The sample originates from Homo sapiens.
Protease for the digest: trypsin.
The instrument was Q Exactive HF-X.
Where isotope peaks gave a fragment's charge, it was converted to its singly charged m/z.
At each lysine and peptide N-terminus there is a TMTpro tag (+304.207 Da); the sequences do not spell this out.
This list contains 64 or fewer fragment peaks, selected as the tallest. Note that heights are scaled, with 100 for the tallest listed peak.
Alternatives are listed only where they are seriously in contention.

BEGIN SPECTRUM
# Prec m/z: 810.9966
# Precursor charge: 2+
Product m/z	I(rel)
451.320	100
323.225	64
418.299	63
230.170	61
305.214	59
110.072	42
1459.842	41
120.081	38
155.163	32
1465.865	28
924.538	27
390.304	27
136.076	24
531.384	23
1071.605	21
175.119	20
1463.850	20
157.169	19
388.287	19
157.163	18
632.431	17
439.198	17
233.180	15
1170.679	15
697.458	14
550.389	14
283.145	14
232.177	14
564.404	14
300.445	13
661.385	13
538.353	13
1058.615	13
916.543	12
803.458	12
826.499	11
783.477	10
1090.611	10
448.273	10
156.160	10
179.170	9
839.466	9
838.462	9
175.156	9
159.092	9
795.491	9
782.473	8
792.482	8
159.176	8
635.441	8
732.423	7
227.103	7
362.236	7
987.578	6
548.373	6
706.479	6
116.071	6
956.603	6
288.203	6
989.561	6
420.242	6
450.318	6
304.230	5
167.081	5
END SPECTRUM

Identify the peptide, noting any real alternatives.
1. LLTYEFVK [99%]

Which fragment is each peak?
y1 (451.320), y2 (550.389), y3 (697.458), y4 (826.499), y5 (989.561), y6 (1090.611), b1 (418.299), b2 (531.384), b3 (632.431), b4 (795.491), b5 (924.538), b6 (1071.605), b7 (1170.679), a1 (390.304), F immonium (120.081), Y immonium (136.076), intact tag (305.214)

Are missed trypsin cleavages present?
It has none.

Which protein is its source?
Melanoma-associated antigen D1 (MAGED1, Q9Y5V3), residues 606 to 613.

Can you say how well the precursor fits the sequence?
Error in ppm: +0.2 (calculated m/z 810.9965).

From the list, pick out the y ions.
y1, y2, y3, y4, y5 and y6.